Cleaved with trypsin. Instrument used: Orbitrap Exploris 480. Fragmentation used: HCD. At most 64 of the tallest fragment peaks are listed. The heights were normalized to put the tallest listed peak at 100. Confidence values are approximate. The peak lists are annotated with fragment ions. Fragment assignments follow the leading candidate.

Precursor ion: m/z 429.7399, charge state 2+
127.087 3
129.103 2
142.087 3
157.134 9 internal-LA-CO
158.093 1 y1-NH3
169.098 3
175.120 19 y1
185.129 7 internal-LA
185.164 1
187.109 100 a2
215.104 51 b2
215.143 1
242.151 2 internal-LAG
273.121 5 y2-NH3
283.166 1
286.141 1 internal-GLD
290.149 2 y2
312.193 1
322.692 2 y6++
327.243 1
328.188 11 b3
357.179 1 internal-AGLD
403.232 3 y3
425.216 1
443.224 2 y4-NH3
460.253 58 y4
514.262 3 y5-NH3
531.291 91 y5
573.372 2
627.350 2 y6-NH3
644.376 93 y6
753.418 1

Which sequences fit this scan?
DVLAGLDR, probability 0.99

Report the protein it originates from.
Indole-3-pyruvate decarboxylase (C3Y92_12130, A0A4P6HMI1, Solidesulfovibrio carbinolicus), residues 323 to 330.

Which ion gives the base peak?
m/z 187.109 is due to a2, that is, the first 2 residues (DV), charge 1+, minus CO.